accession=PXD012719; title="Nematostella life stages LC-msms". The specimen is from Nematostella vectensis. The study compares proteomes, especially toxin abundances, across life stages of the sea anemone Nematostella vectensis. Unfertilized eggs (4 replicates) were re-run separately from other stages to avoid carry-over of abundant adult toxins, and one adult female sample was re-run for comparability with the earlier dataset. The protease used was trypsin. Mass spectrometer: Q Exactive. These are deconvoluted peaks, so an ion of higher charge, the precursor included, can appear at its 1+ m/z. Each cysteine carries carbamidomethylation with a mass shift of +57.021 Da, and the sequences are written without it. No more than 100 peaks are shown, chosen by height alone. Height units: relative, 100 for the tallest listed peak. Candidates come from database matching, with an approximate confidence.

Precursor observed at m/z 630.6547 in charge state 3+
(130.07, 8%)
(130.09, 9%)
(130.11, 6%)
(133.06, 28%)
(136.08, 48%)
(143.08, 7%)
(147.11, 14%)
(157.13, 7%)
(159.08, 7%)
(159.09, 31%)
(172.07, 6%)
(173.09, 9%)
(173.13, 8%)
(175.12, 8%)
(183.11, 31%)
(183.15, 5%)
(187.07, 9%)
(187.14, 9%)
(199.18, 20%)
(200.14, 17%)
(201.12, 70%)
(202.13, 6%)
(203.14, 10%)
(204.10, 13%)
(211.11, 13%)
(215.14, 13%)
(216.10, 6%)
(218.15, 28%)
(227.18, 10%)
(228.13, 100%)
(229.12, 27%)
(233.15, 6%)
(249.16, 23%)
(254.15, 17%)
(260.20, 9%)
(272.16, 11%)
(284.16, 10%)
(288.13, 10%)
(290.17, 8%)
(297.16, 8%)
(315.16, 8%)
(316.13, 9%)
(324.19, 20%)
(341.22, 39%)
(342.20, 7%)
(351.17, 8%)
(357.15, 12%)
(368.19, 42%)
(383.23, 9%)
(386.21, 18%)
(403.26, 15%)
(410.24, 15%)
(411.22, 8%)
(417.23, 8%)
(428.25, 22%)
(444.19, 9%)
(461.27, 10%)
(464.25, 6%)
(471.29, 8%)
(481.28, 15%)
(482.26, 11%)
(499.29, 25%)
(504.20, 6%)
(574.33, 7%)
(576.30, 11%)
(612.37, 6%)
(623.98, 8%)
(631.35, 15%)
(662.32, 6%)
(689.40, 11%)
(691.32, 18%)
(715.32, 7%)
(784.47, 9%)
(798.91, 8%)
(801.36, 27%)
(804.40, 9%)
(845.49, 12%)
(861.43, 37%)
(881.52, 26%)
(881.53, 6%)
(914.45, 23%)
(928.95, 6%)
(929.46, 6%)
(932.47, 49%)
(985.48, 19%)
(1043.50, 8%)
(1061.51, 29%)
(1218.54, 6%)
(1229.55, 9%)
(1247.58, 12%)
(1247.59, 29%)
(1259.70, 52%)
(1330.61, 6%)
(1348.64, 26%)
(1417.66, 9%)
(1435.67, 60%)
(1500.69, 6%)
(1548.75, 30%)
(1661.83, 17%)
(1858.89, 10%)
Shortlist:
  EVLLSTWEAGLDDKDAK (near certain, 99%)
Mass error: +0.2 ppm; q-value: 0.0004; Protein: Uncharacterized protein (NEMVEDRAFT_v1g225518, A7TD61); Protein positions: 44-60
Fragment matches: y1 (147.11), y2 (218.15), y4 (461.27), y5 (576.30), y6 (691.32), y8 (861.43), y9 (932.47), y10 (1061.51), y11 (1247.59), y12 (1348.64), y13 (1435.67), y14 (1548.75), y15 (1661.83), b2 (229.12), b3 (342.20), y1-NH3 (130.09), y2-H2O (200.14), y3-H2O (315.16), y10-H2O (1043.50), y13-H2O (1417.66), b2-H2O (211.11), b3-H2O (324.19), a2 (201.12), int. WEAG (444.19), int. STWE (504.20), imm. W (159.09), a2 isotope (202.13)